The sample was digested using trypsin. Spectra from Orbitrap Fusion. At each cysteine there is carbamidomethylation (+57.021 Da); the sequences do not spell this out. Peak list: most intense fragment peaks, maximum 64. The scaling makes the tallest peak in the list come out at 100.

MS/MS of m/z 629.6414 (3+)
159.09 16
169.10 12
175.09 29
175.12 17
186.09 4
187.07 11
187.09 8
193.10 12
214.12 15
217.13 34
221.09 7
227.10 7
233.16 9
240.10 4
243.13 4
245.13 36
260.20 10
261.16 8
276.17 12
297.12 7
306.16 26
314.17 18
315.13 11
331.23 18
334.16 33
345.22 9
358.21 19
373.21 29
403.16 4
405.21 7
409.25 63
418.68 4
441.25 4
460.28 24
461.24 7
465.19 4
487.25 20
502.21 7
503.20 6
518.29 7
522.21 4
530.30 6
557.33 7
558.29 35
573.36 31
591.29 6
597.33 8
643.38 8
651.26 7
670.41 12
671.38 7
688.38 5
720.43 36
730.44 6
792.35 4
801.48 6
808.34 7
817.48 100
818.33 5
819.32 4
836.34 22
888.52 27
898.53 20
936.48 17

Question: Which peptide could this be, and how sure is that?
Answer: FWMGEQGYAPFLEALK (99%)

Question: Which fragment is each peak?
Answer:
ion	m/z
y_2	260.20
y_3	331.23
y_4	460.28
y_5	573.36
y_6	720.43
y_7	817.48
y_7(2+)	409.25
y_8	888.52
b_2	334.16
b_3	465.19
b_4	522.21
b_5	651.26
b_7	836.34
b_7-H2O	818.33
a_2	306.16
a_7	808.34
int AP	169.10
int QG	186.09
int GE	187.07
int GY-CO	193.10
int PF-CO	217.13
int GY	221.09
int FL-CO	233.16
int LE	243.13
int PF	245.13
int FL	261.16
int GEQ-H2O	297.12
int LEA	314.17
int GEQ	315.13
int PFL	358.21
int FLEA	461.24
int PFLE	487.25
int PFLEA	558.29
int PFLEAL	671.38
imm. W	159.09

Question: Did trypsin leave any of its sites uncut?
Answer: Zero.

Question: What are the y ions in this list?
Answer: y2, y3, y4, y5, y6, y7 and y8.

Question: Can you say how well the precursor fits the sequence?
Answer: The deviation from the calculated m/z of 629.6430 is -2.6 ppm.